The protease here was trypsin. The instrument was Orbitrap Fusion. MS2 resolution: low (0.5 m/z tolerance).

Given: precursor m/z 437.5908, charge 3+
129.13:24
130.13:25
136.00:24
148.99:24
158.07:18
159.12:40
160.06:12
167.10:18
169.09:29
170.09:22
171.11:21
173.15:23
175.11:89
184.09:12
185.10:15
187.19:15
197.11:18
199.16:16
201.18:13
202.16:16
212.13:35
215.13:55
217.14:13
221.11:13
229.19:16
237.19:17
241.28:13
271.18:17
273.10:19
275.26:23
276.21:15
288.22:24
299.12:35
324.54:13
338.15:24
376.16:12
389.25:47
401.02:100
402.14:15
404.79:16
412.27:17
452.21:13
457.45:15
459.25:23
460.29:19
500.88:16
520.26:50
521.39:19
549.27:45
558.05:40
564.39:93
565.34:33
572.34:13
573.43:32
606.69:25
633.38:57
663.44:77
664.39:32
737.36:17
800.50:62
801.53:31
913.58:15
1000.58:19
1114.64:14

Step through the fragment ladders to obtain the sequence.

The precursor's neutral mass is 1309.751 Da, given m/z 437.5908 and charge 3+.

The y ladder begins at 19.018 (water plus a proton) and is read from the C-terminus:
y1 175.11: +156.09 = R
y2 288.22: +113.11 = L/I
y4 564.39: +276.17 = a gap, perhaps E + F, or E + M(+15.99), or L/I + Y
y5 663.44: +99.05 = V
y6 800.50: +137.06 = H
y7 913.58: +113.08 = L/I
y8 1000.58: +87.00 = S
y9 1114.64: +114.06 = N
How far from the last y ion to MH+? 196.12 = a gap, perhaps P + V

From these steps alone: {196.12}NSLHV{276.17}LR. Leu and Ile weigh the same, so both are written L.

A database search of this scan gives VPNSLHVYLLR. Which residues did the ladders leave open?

VP accounts for the 196.12 gap (calc. 196.121).
YL accounts for the 276.17 gap (calc. 276.147).
The whole peptide comes to 1309.751 Da, against 1309.751 measured.

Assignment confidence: 0.99
Peak identities:
175.11  y1 +R
288.22  y2 +L
201.18  y3^2 +L
564.39  y4 +Y
663.44  y5 +V
800.50  y6 +H
401.02  y6^2
913.58  y7 +L
457.45  y7^2
1000.58  y8 +S
500.88  y8^2
1114.64  y9 +N
558.05  y9^2
606.69  y10^2 +P
404.79  y10^3
197.11  b2 +VP
158.07  y1-NH3
271.18  y2-NH3
169.09  a2
136.00  immonium Y
565.34  y4+i
664.39  y5+i
801.53  y6+i